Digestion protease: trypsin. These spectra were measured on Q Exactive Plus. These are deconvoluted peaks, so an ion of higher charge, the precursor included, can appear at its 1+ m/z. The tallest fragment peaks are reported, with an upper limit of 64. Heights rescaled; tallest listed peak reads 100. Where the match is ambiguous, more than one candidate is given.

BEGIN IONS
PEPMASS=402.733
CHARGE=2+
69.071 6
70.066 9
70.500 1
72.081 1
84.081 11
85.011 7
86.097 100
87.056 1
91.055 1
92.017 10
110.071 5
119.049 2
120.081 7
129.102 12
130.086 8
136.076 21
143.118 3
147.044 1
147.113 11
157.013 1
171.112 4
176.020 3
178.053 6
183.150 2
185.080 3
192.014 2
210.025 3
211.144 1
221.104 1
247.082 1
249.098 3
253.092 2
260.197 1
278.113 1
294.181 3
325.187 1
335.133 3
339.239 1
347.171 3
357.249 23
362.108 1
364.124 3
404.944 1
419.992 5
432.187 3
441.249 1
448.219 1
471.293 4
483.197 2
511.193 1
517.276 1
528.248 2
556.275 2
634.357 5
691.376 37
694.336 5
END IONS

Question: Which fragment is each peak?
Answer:
70.07 → P immonium
84.08 → K-NH3 immonium
86.10 → L/I immonium
87.06 → N immonium
129.10 → y1-H2O
130.09 → y1-NH3
136.08 → Y immonium
143.12 → a2
147.11 → y1
171.11 → b2
183.15 → int. PL-CO
211.14 → int. PL
260.20 → y2
278.11 → int. YN
325.19 → int. NPL
335.13 → int. GYN
339.24 → y3-H2O
357.25 → y3
432.19 → int. GYNP
448.22 → b4
471.29 → y4
528.25 → b5-NH3
634.36 → y5
691.38 → y6

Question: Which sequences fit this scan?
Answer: {"IGYNPLK": "99%"}

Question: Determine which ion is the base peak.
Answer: m/z 86.097 corresponds to L/I immonium, i.e. the immonium ion of leucine or isoleucine.

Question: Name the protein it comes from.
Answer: CubicO group peptidase, beta-lactamase class C family (SAMN05444388_102367, A0A1M5J3V2), residues 271 to 277; number of other genes with the same peptide: 1.